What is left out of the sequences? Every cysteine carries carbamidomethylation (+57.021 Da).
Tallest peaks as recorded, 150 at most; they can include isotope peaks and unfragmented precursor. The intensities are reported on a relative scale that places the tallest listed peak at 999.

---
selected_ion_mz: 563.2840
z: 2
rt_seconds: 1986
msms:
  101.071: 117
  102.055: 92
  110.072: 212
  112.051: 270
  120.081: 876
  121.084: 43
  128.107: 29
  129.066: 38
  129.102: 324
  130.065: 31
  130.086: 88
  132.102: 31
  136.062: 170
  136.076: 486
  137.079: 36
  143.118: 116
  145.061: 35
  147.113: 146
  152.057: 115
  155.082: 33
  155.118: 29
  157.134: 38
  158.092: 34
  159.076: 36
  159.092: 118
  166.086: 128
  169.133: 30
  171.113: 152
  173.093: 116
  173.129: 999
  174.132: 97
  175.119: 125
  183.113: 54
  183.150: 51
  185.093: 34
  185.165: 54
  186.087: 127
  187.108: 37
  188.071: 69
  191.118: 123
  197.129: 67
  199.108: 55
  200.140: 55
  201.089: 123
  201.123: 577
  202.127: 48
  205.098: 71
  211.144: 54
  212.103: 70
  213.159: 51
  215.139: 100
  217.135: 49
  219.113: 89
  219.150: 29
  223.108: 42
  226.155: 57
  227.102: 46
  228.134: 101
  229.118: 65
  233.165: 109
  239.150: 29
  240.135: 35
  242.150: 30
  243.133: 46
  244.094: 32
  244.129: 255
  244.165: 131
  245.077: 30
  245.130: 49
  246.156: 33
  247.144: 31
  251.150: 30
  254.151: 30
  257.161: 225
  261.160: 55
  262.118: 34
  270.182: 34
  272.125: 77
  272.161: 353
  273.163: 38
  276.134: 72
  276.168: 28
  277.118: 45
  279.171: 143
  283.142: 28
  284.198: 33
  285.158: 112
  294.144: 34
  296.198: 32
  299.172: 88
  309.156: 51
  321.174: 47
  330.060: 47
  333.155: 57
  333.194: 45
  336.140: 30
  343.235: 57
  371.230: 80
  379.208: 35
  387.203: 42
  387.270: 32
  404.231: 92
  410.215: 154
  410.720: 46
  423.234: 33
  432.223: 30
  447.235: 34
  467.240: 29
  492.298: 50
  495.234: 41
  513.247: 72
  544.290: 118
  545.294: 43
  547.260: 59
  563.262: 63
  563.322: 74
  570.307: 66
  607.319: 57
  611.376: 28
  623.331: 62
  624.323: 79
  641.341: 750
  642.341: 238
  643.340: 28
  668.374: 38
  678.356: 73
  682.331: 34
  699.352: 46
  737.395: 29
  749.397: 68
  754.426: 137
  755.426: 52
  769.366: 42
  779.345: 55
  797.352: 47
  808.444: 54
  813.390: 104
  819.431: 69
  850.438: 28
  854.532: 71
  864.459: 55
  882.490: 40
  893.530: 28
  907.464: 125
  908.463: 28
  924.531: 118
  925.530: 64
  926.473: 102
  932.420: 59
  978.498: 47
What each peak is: 120.081 is imm(F), 121.084 is imm(F) iso1, 158.092 is y1-17, 175.119 is y1, 191.118 is a2, 219.113 is b2, 276.134 is b3, 379.208 is y3, 492.298 is y4, 607.319 is y5, 678.356 is y6, 749.397 is y7, 850.438 is y8, 907.464 is y9, 908.463 is y9 iso1, 978.498 is y10
Sequences that fit:
- FAGTAADIFGR [high, 85%]
- something else [very low, 15%]
Modified residues: none
Molecular formula: C51H76N14O15
Mass error: -7.1 ppm
Intensity explained: 13%
Bonds covered: 9 of 10
Protein: Myo-inositol transporter 1 (ITR1, P30605)
Stretches of unproven order: F9-G10

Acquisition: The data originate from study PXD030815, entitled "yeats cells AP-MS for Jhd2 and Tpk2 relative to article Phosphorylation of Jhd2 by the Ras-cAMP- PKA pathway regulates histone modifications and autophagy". Sample: Saccharomyces cerevisiae. Conditions of this sample: material: affinity-purified protein complexes from cell lysate; medium: YPD rich medium; time: grown to OD600 1.0; extract: anti-FLAG or IgG bead affinity purification, on-bead trypsin digest. Protein cleavage by trypsin. MS2 spectra: HCD, acquired on Q Exactive HF.